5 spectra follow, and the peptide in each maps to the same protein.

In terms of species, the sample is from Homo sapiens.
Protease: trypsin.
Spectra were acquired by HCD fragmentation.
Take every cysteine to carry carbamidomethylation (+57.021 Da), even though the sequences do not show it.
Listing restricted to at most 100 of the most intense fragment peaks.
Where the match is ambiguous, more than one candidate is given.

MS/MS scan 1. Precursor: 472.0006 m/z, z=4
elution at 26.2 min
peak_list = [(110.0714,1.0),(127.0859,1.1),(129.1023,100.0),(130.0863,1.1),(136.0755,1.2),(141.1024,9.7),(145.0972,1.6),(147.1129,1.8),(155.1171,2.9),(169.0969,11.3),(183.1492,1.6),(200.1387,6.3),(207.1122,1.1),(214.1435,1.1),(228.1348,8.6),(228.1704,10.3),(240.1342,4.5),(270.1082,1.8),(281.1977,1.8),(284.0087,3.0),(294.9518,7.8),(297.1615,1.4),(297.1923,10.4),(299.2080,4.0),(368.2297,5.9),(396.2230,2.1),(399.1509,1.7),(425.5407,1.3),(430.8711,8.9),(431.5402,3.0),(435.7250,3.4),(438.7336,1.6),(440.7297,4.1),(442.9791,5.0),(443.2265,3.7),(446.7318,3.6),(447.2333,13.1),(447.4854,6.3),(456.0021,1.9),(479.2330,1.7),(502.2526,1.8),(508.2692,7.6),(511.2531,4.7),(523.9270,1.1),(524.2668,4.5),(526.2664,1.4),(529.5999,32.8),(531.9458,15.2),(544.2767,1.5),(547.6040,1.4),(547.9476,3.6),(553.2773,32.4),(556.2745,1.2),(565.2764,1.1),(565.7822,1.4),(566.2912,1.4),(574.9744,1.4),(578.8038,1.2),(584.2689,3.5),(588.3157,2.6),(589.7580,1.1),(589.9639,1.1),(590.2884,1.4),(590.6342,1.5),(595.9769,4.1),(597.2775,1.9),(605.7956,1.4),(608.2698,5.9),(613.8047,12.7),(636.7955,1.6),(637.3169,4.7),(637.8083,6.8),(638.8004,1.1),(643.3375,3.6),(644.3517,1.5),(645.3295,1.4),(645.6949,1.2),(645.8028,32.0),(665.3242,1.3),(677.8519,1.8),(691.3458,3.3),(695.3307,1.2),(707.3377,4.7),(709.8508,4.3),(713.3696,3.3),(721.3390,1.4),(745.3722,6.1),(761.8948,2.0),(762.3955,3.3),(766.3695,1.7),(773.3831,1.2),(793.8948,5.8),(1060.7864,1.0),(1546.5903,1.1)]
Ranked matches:
- VKAPAKPGDEGKVEQGM[+15.9949]K - 99%
Peak annotations: 147.11 [y1] | 479.23 [y4] | 608.27 [y5] | 707.34 [y6] | 446.73 [y8(2+)] | 511.25 [y9(2+)] | 597.28 [y11(2+)] | 645.80 [y12(2+)] | 430.87 [y12(3+)] | 709.85 [y13(2+)] | 745.37 [y14(2+)] | 793.89 [y15(2+)] | 529.60 [y15(3+)] | 553.28 [y16(3+)] | 595.98 [y17(3+)] | 447.23 [y17(4+)] | 228.17 [b2] | 299.21 [b3] | 129.10 [y1-H2O] | 130.09 [y1-NH3] | 544.28 [y5-CH4SO] | 643.34 [y6-CH4SO] | 502.25 [y9-H2O(2+)] | 565.28 [y11-CH4SO(2+)] | 613.80 [y12-CH4SO(2+)] | 636.80 [y12-H2O(2+)] | 677.85 [y13-CH4SO(2+)] | 713.37 [y14-CH4SO(2+)] | 761.89 [y15-CH4SO(2+)] | 281.20 [b3-H2O] | 141.10 [b3-H2O(2+)] | 456.00 [precursor-CH4SO(4+)] | 240.13 [int(APA)] | 270.11 [int(PGD)] | 297.19 [int(KAP)] | 368.23 [int(KAPA)] | 399.15 [int(PGDE)] | 566.29 [int(PAKPGD)] | 584.27 [int(PGDEGK)] | 447.49 [y17(4+) isotope] | 565.78 [y11-CH4SO(2+) isotope] | 762.40 [y15-CH4SO(2+) isotope]

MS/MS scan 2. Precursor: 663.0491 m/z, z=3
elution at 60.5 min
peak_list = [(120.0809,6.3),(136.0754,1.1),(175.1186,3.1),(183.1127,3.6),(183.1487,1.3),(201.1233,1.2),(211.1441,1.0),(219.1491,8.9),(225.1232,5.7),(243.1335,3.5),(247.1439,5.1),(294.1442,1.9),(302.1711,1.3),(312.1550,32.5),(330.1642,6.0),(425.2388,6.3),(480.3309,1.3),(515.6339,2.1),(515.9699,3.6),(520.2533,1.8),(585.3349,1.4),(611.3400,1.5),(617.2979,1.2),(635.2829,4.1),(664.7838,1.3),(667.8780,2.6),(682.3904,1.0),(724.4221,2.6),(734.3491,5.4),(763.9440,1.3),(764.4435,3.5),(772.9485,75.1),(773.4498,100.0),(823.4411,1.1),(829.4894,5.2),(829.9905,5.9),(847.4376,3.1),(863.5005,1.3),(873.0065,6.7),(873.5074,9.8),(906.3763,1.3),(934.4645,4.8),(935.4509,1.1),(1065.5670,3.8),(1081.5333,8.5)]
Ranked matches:
- [+42.0106]-SLSLPILRPAGTGPPALER - 99%
Peak annotations: 175.12 [y1] | 585.33 [y5] | 682.39 [y6] | 1065.57 [y11] | 611.34 [y12(2+)] | 667.88 [y13(2+)] | 724.42 [y14(2+)] | 772.95 [y15(2+)] | 829.49 [y16(2+)] | 873.01 [y17(2+)] | 243.13 [b2] | 330.16 [b3] | 763.94 [y15-H2O(2+)] | 225.12 [b2-H2O] | 312.16 [b3-H2O] | 425.24 [b4-H2O] | 302.17 [a3] | 183.11 [int(LS-H2O)] | 183.15 [int(LP-CO)] | 201.12 [int(LS)] | 211.14 [int(LP)] | 480.33 [int(PILR)] | 773.45 [y15(2+) isotope] | 829.99 [y16(2+) isotope] | 873.51 [y17(2+) isotope]

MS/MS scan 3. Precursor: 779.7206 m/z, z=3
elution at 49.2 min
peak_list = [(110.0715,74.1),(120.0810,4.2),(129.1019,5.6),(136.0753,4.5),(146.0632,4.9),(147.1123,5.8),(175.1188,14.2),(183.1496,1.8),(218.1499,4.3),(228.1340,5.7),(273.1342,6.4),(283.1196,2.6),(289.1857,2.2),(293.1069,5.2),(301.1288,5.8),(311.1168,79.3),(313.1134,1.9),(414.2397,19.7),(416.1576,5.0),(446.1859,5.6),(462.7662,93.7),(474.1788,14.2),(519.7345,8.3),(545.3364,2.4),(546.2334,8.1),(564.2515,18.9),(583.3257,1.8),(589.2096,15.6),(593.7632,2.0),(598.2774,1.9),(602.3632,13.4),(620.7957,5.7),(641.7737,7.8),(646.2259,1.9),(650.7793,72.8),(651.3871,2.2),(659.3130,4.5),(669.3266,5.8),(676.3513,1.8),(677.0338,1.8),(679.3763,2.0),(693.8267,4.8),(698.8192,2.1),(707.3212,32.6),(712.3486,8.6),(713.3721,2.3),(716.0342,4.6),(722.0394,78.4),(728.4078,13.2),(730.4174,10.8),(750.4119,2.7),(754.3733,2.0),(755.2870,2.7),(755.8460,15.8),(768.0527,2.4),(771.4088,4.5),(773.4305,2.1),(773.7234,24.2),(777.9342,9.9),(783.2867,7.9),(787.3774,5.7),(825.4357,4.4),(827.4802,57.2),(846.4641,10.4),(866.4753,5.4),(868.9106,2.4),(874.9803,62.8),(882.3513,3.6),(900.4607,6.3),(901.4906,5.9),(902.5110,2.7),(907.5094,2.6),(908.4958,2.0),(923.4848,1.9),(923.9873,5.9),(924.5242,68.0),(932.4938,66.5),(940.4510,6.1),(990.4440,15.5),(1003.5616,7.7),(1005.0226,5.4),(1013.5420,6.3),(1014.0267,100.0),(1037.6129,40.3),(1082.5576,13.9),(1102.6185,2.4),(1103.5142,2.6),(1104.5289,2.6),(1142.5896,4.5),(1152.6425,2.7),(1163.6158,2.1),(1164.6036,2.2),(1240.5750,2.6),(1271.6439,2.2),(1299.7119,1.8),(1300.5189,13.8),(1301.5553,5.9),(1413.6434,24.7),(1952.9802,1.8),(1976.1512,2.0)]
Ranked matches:
- [+42.0106]-MHYDGHVRFDLPPQGSVLAR - 99%
Peak annotations: 175.12 [y1] | 545.34 [y5] | 602.36 [y6] | 730.42 [y7] | 827.48 [y8] | 414.24 [y8(2+)] | 924.52 [y9] | 462.77 [y9(2+)] | 1037.61 [y10] | 1152.64 [y11] | 1299.71 [y12] | 728.41 [y13(2+)] | 777.93 [y14(2+)] | 846.46 [y15(2+)] | 874.98 [y16(2+)] | 932.49 [y17(2+)] | 1014.03 [y18(2+)] | 676.35 [y18(3+)] | 1082.56 [y19(2+)] | 722.04 [y19(3+)] | 311.12 [b2] | 474.18 [b3] | 589.21 [b4] | 646.23 [b5] | 783.29 [b6] | 882.35 [b7] | 519.73 [b8(2+)] | 650.78 [b10(2+)] | 1413.64 [b11] | 707.32 [b11(2+)] | 755.85 [b12(2+)] | 907.51 [y9-NH3] | 866.48 [y16-NH3(2+)] | 923.48 [y17-H2O(2+)] | 923.99 [y17-NH3(2+)] | 1005.02 [y18-H2O(2+)] | 293.11 [b2-H2O] | 641.77 [b10-H2O(2+)] | 698.82 [b11-NH3(2+)] | 146.06 [a1] | 283.12 [a2] | 446.19 [a3] | 755.29 [a6] | 773.72 [precursor-H2O(3+)] | 273.13 [int(HY-CO)] | 301.13 [int(HY)] | 416.16 [int(HYD)] | 110.07 [imm H] | 120.08 [imm F] | 136.08 [imm Y]

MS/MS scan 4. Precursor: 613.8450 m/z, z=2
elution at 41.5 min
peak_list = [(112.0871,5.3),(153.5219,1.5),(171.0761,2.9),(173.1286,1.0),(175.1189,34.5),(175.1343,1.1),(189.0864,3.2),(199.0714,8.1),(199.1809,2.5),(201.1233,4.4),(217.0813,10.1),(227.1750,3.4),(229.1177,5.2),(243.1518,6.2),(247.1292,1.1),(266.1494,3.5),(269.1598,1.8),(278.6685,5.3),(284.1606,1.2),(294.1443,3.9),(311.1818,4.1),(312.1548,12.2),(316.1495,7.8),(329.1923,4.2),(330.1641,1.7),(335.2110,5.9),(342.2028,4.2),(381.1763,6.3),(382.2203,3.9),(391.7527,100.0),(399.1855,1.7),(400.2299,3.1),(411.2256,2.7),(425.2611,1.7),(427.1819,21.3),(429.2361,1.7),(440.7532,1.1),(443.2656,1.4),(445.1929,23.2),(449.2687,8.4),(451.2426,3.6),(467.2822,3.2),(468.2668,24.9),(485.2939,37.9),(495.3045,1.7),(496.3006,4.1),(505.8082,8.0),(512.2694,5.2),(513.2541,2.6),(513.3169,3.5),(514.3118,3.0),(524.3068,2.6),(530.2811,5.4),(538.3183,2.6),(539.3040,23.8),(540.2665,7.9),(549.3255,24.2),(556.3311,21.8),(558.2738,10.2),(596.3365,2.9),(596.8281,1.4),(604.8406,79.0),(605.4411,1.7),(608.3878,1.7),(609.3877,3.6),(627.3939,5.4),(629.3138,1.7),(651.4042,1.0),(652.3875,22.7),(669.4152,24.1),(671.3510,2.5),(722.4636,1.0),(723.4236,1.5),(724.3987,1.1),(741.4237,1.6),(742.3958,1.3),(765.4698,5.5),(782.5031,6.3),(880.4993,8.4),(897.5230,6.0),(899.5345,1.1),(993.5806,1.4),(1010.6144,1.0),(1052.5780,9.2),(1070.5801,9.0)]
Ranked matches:
- ESLDILAPGRR - 99%
Peak annotations: 175.12 [y1] | 485.29 [y4] | 556.33 [y5] | 278.67 [y5(2+)] | 669.42 [y6] | 335.21 [y6(2+)] | 782.50 [y7] | 391.75 [y7(2+)] | 897.52 [y8] | 449.27 [y8(2+)] | 1010.61 [y9] | 505.81 [y9(2+)] | 549.33 [y10(2+)] | 217.08 [b2] | 330.16 [b3] | 445.19 [b4] | 558.27 [b5] | 671.35 [b6] | 742.40 [b7] | 1052.58 [b10] | 467.28 [y4-H2O] | 468.27 [y4-NH3] | 539.30 [y5-NH3] | 652.39 [y6-NH3] | 765.47 [y7-NH3] | 880.50 [y8-NH3] | 440.75 [y8-NH3(2+)] | 993.58 [y9-NH3] | 199.07 [b2-H2O] | 312.15 [b3-H2O] | 427.18 [b4-H2O] | 540.27 [b5-H2O] | 189.09 [a2] | 530.28 [a5] | 604.84 [precursor-H2O(2+)] | 173.13 [int(SL-CO)] | 199.18 [int(IL-CO)] | 201.12 [int(SL)] | 227.18 [int(IL)] | 229.12 [int(LD)] | 311.18 [int(PGR)] | 316.15 [int(SLD)] | 342.20 [int(LDI)] | 382.22 [int(APGR)] | 429.24 [int(SLDI)] | 112.09 [imm R-NH3]

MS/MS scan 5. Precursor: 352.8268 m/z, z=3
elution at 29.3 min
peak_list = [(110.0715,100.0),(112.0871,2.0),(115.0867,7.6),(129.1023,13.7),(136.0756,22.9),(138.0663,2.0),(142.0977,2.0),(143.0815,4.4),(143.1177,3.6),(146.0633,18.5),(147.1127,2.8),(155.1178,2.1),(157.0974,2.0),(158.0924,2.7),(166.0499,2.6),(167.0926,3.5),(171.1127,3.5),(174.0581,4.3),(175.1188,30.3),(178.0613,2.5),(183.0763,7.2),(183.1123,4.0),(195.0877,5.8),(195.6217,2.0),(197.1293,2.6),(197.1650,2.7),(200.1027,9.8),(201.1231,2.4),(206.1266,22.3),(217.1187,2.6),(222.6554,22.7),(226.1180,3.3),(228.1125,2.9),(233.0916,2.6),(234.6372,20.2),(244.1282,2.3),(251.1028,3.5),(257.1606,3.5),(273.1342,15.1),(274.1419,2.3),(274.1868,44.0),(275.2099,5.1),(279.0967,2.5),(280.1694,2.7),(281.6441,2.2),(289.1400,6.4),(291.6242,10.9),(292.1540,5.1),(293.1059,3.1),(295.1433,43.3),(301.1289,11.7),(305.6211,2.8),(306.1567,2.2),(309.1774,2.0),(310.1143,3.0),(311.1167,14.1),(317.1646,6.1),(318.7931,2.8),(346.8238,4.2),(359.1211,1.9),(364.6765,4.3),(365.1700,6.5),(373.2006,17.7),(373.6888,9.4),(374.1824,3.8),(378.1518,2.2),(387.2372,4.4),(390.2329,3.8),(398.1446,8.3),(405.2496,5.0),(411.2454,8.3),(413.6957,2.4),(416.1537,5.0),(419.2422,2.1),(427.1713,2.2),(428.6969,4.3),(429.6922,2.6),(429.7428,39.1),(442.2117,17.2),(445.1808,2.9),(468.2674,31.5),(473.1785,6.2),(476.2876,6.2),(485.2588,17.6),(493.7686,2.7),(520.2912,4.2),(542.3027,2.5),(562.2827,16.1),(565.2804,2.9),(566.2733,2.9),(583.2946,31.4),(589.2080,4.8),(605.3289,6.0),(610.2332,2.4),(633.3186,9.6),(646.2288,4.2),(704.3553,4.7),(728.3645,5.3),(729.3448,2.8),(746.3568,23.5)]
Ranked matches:
- [+42.0106]-MHYDGHVR - 99%
Peak annotations: 175.12 [y1] | 274.19 [y2] | 411.25 [y3] | 206.13 [y3(2+)] | 468.27 [y4] | 234.64 [y4(2+)] | 583.29 [y5] | 292.15 [y5(2+)] | 746.36 [y6] | 442.21 [y7(2+)] | 295.14 [y7(3+)] | 174.06 [b1] | 311.12 [b2] | 589.21 [b4] | 646.23 [b5] | 158.09 [y1-NH3] | 257.16 [y2-NH3] | 565.28 [y5-H2O] | 566.27 [y5-NH3] | 364.68 [y6-H2O(2+)] | 365.17 [y6-NH3(2+)] | 293.11 [b2-H2O] | 146.06 [a1] | 346.82 [precursor-H2O(3+)] | 167.09 [int(GH-CO)] | 195.09 [int(GH)] | 251.10 [int(YD-CO)] | 273.13 [int(HY-CO)] | 279.10 [int(YD)] | 301.13 [int(HY)] | 310.11 [int(DGH)] | 416.15 [int(HYD)] | 473.18 [int(HYDG)] | 110.07 [imm H] | 112.09 [imm R-NH3] | 136.08 [imm Y]

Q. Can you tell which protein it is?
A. Pleckstrin homology domain-containing family G member 5 (PLEKHG5, O94827).

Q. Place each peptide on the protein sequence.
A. MHYDGHVR (1-8), MHYDGHVRFDLPPQGSVLAR (1-20), VKAPAKPGDEGKVEQGMK (145-162), SLSLPILRPAGTGPPALER (166-184), ESLDILAPGRR (192-202).

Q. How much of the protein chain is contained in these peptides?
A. Sequence coverage is 7% (68 of 1006 residues).